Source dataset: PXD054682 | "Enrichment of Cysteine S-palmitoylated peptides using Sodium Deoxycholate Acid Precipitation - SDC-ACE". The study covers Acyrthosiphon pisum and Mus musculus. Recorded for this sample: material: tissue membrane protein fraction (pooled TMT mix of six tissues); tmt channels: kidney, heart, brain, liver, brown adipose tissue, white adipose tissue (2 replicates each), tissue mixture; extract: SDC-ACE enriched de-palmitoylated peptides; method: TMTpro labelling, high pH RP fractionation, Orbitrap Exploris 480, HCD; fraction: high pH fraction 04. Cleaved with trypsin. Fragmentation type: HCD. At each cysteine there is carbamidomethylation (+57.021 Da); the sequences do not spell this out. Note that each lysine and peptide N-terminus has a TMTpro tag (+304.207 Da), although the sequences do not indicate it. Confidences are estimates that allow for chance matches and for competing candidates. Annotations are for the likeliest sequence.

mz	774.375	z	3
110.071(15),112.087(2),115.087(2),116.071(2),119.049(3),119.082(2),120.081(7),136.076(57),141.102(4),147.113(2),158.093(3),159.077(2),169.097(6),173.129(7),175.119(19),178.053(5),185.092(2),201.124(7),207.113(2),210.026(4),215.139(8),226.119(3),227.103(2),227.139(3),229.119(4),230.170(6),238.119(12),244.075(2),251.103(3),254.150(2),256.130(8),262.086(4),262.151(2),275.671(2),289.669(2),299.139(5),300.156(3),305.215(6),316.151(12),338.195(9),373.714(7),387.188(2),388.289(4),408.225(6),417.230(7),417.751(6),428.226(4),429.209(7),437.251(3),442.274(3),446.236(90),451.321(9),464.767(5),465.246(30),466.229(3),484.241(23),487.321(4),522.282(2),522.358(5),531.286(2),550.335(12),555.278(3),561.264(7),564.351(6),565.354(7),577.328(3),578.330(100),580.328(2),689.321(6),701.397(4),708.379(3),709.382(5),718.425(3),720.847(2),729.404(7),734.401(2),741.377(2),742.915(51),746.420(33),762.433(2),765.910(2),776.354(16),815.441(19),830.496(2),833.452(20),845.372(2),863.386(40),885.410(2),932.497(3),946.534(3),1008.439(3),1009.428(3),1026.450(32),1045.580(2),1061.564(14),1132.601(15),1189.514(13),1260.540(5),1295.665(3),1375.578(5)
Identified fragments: 175.12 is y1 | 262.15 is y2 | 446.24 is y4 | 561.26 is y5 | 689.32 is y6 | 776.35 is y7 | 863.39 is y8 | 1026.45 is y9 | 1189.51 is y10 | 1260.54 is y11 | 1375.58 is y12 | 465.25 is b1 | 578.33 is b2 | 746.42 is b4 | 833.45 is b5 | 946.53 is b6 | 1061.56 is b7 | 1132.60 is b8 | 1295.67 is b9 | 158.09 is y1-NH3 | 428.23 is y4-H2O | 429.21 is y4-NH3 | 845.37 is y8-H2O | 1008.44 is y9-H2O | 1009.43 is y9-NH3 | 815.44 is b5-H2O | 437.25 is a1 | 550.34 is a2 | 718.43 is a4 | 141.10 is int(PA-CO) | 159.08 is int(AS) | 169.10 is int(PA) | 173.13 is int(SL-CO) | 185.09 is int(PS) | 201.12 is int(SL) | 229.12 is int(LD) | 238.12 is int(PAS-H2O) | 251.10 is int(YS) | 256.13 is int(PAS) | 300.16 is int(LDA) | 316.15 is int(SLD) | 387.19 is int(ASLD) | 484.24 is int(PASLD) | 555.28 is int(PASLDA) | 112.09 is immonium R-NH3 | 136.08 is immonium Y | 305.22 is intact tag
Proposed peptide: CIPASLDAYYSSQDPSSR
Estimated probability: 0.99
Alternatives: nothing close
Modifications: only the fixed ones
Calculated monoisotopic mass: 2320.0966 Da
Share of listed intensity explained: 72%
Bond coverage: 15 of 17
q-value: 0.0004
From protein: Neuronal vesicle trafficking-associated protein 2 (Nsg2, P47759)
Location: 112-129
Protein's organism: Mus musculus
Residues the ladder does not order: P3-A4, P15-S16